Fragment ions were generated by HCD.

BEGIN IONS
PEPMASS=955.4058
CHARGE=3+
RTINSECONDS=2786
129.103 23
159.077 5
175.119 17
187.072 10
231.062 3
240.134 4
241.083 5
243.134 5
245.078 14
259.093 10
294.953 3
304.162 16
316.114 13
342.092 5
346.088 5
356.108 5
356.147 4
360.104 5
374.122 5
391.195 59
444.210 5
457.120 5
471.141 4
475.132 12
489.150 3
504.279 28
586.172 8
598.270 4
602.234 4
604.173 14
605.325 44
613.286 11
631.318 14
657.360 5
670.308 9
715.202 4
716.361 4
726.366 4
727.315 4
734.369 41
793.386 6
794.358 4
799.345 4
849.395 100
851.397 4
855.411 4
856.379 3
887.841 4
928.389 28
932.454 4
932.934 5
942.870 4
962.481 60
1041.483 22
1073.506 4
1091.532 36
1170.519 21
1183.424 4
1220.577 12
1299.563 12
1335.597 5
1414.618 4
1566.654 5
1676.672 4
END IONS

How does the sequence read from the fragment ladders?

The precursor ion (m/z 955.4058, charge 3+) has a neutral mass of 2863.196 Da.

y series read C-terminus first; origin at water plus a proton (19.018):
y1 175.119: +156.101 = R
y2 304.162: +129.043 = E
y3 391.195: +87.033 = S
y4 504.279: +113.084 = L/I
y5 605.325: +101.046 = T
y6 734.369: +129.044 = E
y7 849.395: +115.026 = D
y8 962.481: +113.086 = L/I
y9 1091.532: +129.051 = E
y10 1220.577: +129.045 = E
y11 1335.597: +115.020 = D
From the final y ion to the whole peptide (MH+): 1528.61 = an unresolved gap

b ions read from the N-terminal end; the starting point is a proton (1.007):
b(n) 187.072: +186.065 = a gap that could be W, or A + D, or E + G
b(n) 316.114: +129.042 = E
b(n) 444.210: +128.096 = K
b(n) 670.308: +226.098 = a gap that could be E + P
b(n) 799.345: +129.037 = E
b(n) 928.389: +129.044 = E
b(n) 1041.483: +113.094 = L/I
b(n) 1170.519: +129.036 = E
b(n) 1299.563: +129.044 = E

Joining the ladders at b 1299.563 and y 1335.597: 230.05 = a mass that would fit D + D

These steps get as far as (186.065 Da)EK(226.098 Da)EELEE(230.05 Da)DEELDETLSER, leaving the gaps open. Each L may be isoleucine.

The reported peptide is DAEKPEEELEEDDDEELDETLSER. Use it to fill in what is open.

186.065 = DA (calculated 186.064)
226.098 = PE (calculated 226.095)
230.05 = DD (calculated 230.054)
Its calculated mass is 2863.189 Da, and the precursor gives 2863.196.

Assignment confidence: confident, 99%
Annotation:
175.119  y1
304.162  y2
391.195  y3
504.279  y4
605.325  y5
734.369  y6
849.395  y7
962.481  y8
1091.532  y9
1220.577  y10
1335.597  y11
187.072  b2
316.114  b3
444.210  b4
670.308  b6
799.345  b7
928.389  b8
1041.483  b9
1170.519  b10
1299.563  b11
716.361  y6-H2O
1073.506  y9-H2O
1676.672  y14-H2O
942.870  b16-H2O^2
159.077  a2
231.062  internal DD
241.083  internal EE-H2O
243.134  internal EL
245.078  internal ED
259.093  internal EE
342.092  internal EDD-H2O
346.088  internal DDD
356.108  internal EED-H2O
356.147  internal PEE
360.104  internal EDD
374.122  internal EED
475.132  internal EDDD
489.150  internal EEDD
598.270  internal PEEEL
727.315  internal PEEELE